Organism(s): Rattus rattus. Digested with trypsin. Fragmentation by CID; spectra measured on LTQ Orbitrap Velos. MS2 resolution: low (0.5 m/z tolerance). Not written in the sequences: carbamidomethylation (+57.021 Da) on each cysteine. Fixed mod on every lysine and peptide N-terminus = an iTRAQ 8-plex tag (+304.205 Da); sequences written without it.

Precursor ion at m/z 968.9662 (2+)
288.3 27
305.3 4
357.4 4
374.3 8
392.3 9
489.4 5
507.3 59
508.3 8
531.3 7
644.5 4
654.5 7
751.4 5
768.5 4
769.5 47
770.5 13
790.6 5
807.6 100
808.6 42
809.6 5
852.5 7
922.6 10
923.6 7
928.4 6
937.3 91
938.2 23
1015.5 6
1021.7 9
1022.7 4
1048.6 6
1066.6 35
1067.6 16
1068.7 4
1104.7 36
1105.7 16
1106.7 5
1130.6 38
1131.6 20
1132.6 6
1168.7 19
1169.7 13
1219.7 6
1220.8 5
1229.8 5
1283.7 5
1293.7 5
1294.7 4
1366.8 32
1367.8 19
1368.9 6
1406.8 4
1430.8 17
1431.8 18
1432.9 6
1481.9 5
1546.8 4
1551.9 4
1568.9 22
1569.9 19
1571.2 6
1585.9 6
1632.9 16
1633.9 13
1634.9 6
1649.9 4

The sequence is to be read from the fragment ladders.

The precursor at m/z 968.9662, charge 2+, has a neutral mass of 1935.918 Da.

The y-ion series, read from the C-terminus, with a start of 19.018 (water plus a proton):
y2 288.3: +269.3 = a gap that could be L/I + R
y4 531.3: +243.0 = a gap that could be D + Q, or E + N, or G + W, or R + S
y5 644.5: +113.2 = L/I
y6 807.6: +163.1 = Y
y7 922.6: +115.0 = D
y8 1021.7: +99.1 = V
y9 1168.7: +147.0 = possibly F, or M(+15.99)
y10 1283.7: +115.0 = D
y11 1430.8: +147.1 = F
Step from the last y ion to MH+: 506.1 = a gap that could be A + M, or D + S, or T + T, after taking off the terminal +304.21

Start at 1.007 (a proton) and follow the b series from the N-terminus:
b1 392.3: +391.3 = S with the terminal +304.21
b2 507.3: +115.0 = D
b3 654.5: +147.2 = F
b4 769.5: +115.0 = D
b6 1015.5: +246.0 = a gap that could be D + M, or F + V, or M(+15.99) + V
b7 1130.6: +115.1 = D
b8 1293.7: +163.1 = Y
b9 1406.8: +113.1 = L/I
b11 1649.9: +243.1 = a gap that could be D + Q, or E + N, or G + W, or R + S
MH+ minus water minus the last b ion: 269.0 = a gap that could be L/I + R

The steps fix SDFD(147.0 Da)VDYL(243.1 Da)(269.3 Da), where a mass stands for residues that they leave open. Any L could be I.

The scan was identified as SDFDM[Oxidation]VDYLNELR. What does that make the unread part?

The gap of 147.0 is M[Oxidation], calculated 147.035.
The gap of 243.1 is NE, calculated 243.086.
The gap of 269.3 is LR, calculated 269.185.
Peptide mass: 1935.919 Da (calculated).

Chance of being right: 99%
Fragment annotation: 288.3 = y2, 531.3 = y4, 644.5 = y5, 807.6 = y6, 922.6 = y7, 1021.7 = y8, 1168.7 = y9, 1283.7 = y10, 1430.8 = y11, 392.3 = b1, 507.3 = b2, 654.5 = b3, 769.5 = b4, 1015.5 = b6, 1130.6 = b7, 1293.7 = b8, 1406.8 = b9, 1649.9 = b11, 790.6 = y6-NH3, 489.4 = b2-H2O, 751.4 = b4-H2O, 1632.9 = b11-NH3, 508.3 = b2 13C, 770.5 = b4 13C, 808.6 = y6 13C, 923.6 = y7 13C, 1022.7 = y8 13C, 1131.6 = b7 13C, 1169.7 = y9 13C, 1294.7 = b8 13C, 1431.8 = y11 13C, 1633.9 = b11-NH3 13C